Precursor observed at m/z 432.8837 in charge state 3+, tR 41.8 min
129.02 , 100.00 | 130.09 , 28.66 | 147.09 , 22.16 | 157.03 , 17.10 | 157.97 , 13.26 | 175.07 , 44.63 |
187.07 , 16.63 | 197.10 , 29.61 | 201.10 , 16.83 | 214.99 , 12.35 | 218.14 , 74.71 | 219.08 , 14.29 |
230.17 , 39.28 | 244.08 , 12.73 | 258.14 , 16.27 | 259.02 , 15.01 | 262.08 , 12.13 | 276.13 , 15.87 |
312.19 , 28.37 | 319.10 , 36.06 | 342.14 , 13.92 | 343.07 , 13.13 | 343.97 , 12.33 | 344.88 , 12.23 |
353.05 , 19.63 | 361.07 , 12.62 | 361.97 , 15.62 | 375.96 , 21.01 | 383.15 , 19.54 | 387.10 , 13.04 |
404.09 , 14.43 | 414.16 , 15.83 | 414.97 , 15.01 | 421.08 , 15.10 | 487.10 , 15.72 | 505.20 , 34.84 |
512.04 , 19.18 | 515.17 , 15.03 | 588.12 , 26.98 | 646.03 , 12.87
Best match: KQFQLM(+15.99)ENSR
Assignment confidence: favoured
What each peak is: 129.02 b(2)²⁺ | 157.03 y(1)-H2O | 175.07 y(1) | 262.08 y(2) | 383.15 y(6)²⁺ | 404.09 b(3) | 505.20 y(4)

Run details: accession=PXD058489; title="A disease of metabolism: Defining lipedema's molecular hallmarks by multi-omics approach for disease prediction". The sample originates from Homo sapiens. Conditions of this sample: run type: fraction series; material: subcutaneous adipose tissue; fraction: gel slice 1. Enzymatic digestion was performed using trypsin. Run on Orbitrap Fusion Lumos. Low-resolution MS/MS; allow 0.5 m/z on fragment masses.